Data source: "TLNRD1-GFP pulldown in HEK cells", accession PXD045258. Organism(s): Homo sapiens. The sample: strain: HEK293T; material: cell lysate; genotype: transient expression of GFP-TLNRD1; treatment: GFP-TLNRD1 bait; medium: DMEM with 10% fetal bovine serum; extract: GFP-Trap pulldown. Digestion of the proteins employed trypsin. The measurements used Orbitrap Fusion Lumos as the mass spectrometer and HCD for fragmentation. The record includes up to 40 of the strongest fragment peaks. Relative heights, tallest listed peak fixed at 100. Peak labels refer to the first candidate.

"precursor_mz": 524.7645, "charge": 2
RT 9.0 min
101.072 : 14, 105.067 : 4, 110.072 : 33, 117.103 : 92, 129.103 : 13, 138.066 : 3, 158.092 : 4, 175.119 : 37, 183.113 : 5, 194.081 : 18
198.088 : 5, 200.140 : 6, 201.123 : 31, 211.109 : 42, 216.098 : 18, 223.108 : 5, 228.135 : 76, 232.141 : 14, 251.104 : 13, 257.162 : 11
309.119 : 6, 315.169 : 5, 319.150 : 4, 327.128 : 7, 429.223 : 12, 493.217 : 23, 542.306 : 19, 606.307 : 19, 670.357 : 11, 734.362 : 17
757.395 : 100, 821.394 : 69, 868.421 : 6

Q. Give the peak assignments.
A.
175.119: y1 +R
232.141: y2 +G
493.217: y4 +NM(ox)
606.307: y5 +L
734.362: y6 +Q
821.394: y7 +S
228.135: b2 +VQ
315.169: b3 +S
670.357: b6 +QLN
158.092: y1-NH3
429.223: y4-CH4SO
542.306: y5-CH4SO
757.395: y7-CH4SO
211.109: b2-NH3
200.140: a2
198.088: int QS-H2O
216.098: int QS
101.072: imm. Q

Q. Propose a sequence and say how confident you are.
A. VQSQLNM(ox)GR
Confidence: 99%

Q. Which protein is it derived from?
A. Talin rod domain-containing protein 1 (TLNRD1, Q9H1K6), residues 96 to 104.